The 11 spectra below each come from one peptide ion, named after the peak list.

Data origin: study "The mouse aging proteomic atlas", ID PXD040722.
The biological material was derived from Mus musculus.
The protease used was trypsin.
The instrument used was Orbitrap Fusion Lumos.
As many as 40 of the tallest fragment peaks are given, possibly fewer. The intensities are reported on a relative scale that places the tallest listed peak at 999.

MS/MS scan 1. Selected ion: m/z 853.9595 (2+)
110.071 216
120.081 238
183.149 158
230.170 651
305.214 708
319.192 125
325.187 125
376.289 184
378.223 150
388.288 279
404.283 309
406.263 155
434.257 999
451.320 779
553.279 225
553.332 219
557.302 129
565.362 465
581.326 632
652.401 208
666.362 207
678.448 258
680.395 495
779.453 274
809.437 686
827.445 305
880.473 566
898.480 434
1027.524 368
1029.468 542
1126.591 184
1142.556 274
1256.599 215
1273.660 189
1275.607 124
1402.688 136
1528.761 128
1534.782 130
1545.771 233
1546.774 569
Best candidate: [+304.2071]-EFVEAC[+45.9877]LNK[+304.2071] - fairly confident
Peak identities:
  451.32 y1
  565.36 y2
  678.45 y3
  827.45 y4
  898.48 y5
  1027.52 y6
  1126.59 y7
  1273.66 y8
  434.26 b1
  581.33 b2
  680.40 b3
  809.44 b4
  880.47 b5
  1029.47 b6
  1142.56 b7
  1256.60 b8
  406.26 a1
  553.33 a2
  652.40 a3
  120.08 imm. F
  305.21 intact tag

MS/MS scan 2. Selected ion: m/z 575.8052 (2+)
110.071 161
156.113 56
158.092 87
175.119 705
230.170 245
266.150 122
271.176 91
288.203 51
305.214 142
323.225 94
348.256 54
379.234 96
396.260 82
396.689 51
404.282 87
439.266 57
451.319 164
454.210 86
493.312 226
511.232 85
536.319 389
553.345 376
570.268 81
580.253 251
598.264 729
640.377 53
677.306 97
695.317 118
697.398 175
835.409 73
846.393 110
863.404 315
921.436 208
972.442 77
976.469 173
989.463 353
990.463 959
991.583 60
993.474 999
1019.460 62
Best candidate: [+304.2071]-C[+45.9877]GSPPALR - fairly confident
Peak identities:
  175.12 y1
  288.20 y2
  553.35 y5
  640.38 y6
  697.40 y7
  454.21 b1
  511.23 b2
  598.26 b3
  695.32 b4
  863.40 b6
  158.09 y1-NH3
  271.18 y2-NH3
  439.27 y4-NH3
  536.32 y5-NH3
  580.25 b3-H2O
  677.31 b4-H2O
  570.27 a3
  835.41 a6
  266.15 internal PPA
  379.23 internal PPAL
  305.21 intact tag

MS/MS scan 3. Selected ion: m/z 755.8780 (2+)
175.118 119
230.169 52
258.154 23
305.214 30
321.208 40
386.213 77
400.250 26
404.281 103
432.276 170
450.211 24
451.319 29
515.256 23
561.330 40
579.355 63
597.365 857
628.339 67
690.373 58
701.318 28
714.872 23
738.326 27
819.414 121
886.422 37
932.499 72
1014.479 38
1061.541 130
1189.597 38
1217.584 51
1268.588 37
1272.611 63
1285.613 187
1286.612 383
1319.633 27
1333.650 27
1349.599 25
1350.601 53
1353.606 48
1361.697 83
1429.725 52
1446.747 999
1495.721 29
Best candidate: (tmtpro)-QQEELEQM(ox)R - fairly confident
Peak identities:
  175.12 y1
  450.21 y3
  561.33 b2
  690.37 b3
  819.41 b4
  932.50 b5
  1061.54 b6
  1189.60 b7
  258.15 y2-CH4SO
  386.21 y3-CH4SO
  515.26 y4-CH4SO
  628.34 y5-CH4SO
  886.42 y7-CH4SO
  1014.48 y8-CH4SO
  305.21 intact tag

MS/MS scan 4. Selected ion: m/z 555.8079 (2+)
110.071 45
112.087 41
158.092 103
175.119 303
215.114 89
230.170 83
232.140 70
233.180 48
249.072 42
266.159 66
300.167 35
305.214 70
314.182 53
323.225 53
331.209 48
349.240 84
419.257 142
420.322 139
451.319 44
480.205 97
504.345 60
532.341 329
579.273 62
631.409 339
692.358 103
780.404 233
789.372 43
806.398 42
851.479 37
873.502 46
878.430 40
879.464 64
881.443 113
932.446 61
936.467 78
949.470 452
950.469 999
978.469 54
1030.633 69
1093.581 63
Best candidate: [+304.2071]-NIVC[+45.9877]VGR - fairly confident
Peak identities:
  175.12 y1
  232.14 y2
  331.21 y3
  480.21 y4
  579.27 y5
  692.36 y6
  419.26 b1
  532.34 b2
  631.41 b3
  780.40 b4
  158.09 y1-NH3
  215.11 y2-NH3
  314.18 y3-NH3
  504.35 a2
  249.07 internal VC[+45.9877]
  112.09 imm. R-NH3
  305.21 intact tag

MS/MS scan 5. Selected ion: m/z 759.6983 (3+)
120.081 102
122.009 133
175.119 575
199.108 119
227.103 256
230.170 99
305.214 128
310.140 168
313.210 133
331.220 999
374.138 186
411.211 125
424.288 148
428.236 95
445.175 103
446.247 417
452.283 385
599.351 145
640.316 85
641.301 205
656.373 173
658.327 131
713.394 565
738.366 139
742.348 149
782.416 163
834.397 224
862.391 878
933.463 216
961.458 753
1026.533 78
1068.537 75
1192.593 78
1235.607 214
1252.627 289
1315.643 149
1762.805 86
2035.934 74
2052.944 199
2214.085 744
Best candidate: [+304.2071]-FFGGC[+45.9877]VPEM[+15.9949]ALTPDDRR - fairly confident
Peak identities:
  175.12 y1
  331.22 y2
  446.25 y3
  658.33 y5
  452.28 b1
  599.35 b2
  656.37 b3
  713.39 b4
  862.39 b5
  961.46 b6
  313.21 y2-H2O
  428.24 y3-H2O
  640.32 y5-H2O
  641.30 y5-NH3
  742.35 y6-NH3
  1026.53 y9-CH4SO
  1252.63 y11-CH4SO
  424.29 a1
  834.40 a5
  933.46 a6
  738.37 precursor-CH4SO^3+
  199.11 internal TP
  227.10 internal PE
  374.14 internal PEM[+15.9949]
  445.18 internal PEM[+15.9949]A
  120.08 imm. F
  305.21 intact tag

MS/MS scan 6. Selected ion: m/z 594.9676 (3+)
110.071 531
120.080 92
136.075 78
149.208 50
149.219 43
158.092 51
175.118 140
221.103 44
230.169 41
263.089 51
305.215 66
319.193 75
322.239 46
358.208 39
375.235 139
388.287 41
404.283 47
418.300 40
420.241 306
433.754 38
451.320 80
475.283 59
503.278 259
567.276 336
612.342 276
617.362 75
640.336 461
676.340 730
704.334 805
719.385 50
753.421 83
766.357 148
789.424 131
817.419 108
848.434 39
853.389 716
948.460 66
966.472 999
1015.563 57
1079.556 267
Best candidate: [+304.2071]-DM[+15.9949]HLLSC[+45.9877]LESLR - fairly confident
Peak identities:
  175.12 y1
  375.24 y3
  617.36 y5
  766.36 y6
  853.39 y7
  966.47 y8
  1079.56 y9
  420.24 b1
  567.28 b2
  704.33 b3
  817.42 b4
  158.09 y1-NH3
  358.21 y3-NH3
  948.46 y8-H2O
  503.28 b2-CH4SO
  640.34 b3-CH4SO
  753.42 b4-CH4SO
  676.34 a3
  789.42 a4
  263.09 internal C[+45.9877]L
  110.07 imm. H
  305.22 intact tag

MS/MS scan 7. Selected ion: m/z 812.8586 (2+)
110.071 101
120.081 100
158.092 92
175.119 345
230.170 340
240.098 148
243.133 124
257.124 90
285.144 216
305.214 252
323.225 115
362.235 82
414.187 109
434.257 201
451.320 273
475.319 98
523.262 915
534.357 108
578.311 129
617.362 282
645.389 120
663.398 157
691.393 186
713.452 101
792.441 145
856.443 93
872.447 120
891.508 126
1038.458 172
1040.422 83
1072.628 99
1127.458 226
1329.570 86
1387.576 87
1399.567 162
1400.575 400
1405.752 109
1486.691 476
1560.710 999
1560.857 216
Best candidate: [+304.2071]-ESGIC[+45.9877]M[+15.9949]DSGGFR - fairly confident
Peak identities:
  175.12 y1
  523.26 y5
  434.26 b1
  578.31 b3
  691.39 b4
  158.09 y1-NH3
  1040.42 y10-CH4SO
  1127.46 y11-CH4SO
  1038.46 b7-CH4SO
  663.40 a4
  120.08 imm. F
  305.21 intact tag

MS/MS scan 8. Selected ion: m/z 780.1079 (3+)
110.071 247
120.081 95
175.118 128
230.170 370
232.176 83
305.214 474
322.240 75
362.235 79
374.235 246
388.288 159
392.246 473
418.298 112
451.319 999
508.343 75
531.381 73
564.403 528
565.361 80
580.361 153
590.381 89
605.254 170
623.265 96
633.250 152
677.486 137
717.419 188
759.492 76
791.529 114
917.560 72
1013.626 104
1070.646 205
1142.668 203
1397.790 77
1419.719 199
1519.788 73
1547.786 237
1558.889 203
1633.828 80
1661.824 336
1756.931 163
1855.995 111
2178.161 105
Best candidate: [+304.2071]-K[+304.2071]FEEC[+45.9877]QQNIIK[+304.2071] - fairly confident
Peak identities:
  451.32 y1
  564.40 y2
  677.49 y3
  791.53 y4
  1013.63 b3
  1142.67 b4
  1419.72 b6
  1547.79 b7
  1661.82 b8
  1519.79 a7
  1633.83 a8
  120.08 imm. F
  305.21 intact tag

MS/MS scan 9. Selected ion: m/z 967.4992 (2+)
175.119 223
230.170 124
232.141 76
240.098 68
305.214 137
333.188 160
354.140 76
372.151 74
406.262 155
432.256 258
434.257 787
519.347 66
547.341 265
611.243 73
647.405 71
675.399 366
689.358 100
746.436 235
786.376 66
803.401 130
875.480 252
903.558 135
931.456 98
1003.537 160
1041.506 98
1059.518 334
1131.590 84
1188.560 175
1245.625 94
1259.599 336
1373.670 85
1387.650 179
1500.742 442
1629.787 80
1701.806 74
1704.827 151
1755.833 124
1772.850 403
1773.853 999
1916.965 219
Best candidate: (tmtpro)-ELQAEQQNQEVTGR - confident
Peak identities:
  175.12 y1
  232.14 y2
  333.19 y3
  432.26 y4
  689.36 y6
  803.40 y7
  931.46 y8
  1059.52 y9
  1188.56 y10
  1259.60 y11
  1387.65 y12
  1500.74 y13
  434.26 b1
  547.34 b2
  675.40 b3
  746.44 b4
  875.48 b5
  1003.54 b6
  1131.59 b7
  786.38 y7-NH3
  1041.51 y9-H2O
  406.26 a1
  519.35 a2
  647.41 a3
  354.14 internal NQE-H2O
  372.15 internal NQE
  305.21 intact tag

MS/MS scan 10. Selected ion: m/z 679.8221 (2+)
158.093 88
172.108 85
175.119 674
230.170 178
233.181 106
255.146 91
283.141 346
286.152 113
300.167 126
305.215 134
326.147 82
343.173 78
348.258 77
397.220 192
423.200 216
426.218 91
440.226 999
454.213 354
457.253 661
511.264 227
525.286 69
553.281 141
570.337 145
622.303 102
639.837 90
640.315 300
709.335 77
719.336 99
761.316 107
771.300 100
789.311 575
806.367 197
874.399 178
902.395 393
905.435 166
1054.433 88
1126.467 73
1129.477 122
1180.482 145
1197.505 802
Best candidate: [+304.2071]-C[+45.9877]VSC[+45.9877]LPGQR - fairly confident
Peak identities:
  175.12 y1
  457.25 y4
  570.34 y5
  719.34 y6
  806.37 y7
  905.44 y8
  454.21 b1
  553.28 b2
  640.32 b3
  789.31 b4
  902.40 b5
  158.09 y1-NH3
  286.15 y2-NH3
  343.17 y3-NH3
  440.23 y4-NH3
  622.30 b3-H2O
  771.30 b4-H2O
  426.22 a1
  525.29 a2
  761.32 a4
  874.40 a5
  283.14 internal PGQ
  305.22 intact tag

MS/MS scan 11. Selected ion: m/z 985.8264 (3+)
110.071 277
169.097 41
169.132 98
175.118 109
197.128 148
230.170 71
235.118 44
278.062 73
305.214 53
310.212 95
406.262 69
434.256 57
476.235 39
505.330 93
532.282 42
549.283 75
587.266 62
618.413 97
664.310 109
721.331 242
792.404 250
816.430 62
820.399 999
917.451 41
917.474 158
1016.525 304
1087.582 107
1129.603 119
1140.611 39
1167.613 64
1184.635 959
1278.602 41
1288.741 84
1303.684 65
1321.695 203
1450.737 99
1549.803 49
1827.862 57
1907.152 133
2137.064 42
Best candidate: [+304.2071]-EDDGVPVIC[+45.9877]QVEHPAVTGNLQTQR - fairly confident
Peak identities:
  175.12 y1
  532.28 y4
  816.43 y7
  917.47 y8
  1087.58 y10
  1184.64 y11
  1321.70 y12
  1450.74 y13
  1549.80 y14
  434.26 b1
  549.28 b2
  664.31 b3
  721.33 b4
  820.40 b5
  917.45 b6
  1016.53 b7
  1129.60 b8
  1278.60 b9
  1167.61 y11-NH3
  1303.68 y12-H2O
  406.26 a1
  792.40 a5
  169.10 internal PA
  169.13 internal VP-CO
  197.13 internal VP
  235.12 internal HP
  278.06 internal C[+45.9877]Q
  310.21 internal PVI
  587.27 internal PVIC[+45.9877]Q
  110.07 imm. H
  305.21 intact tag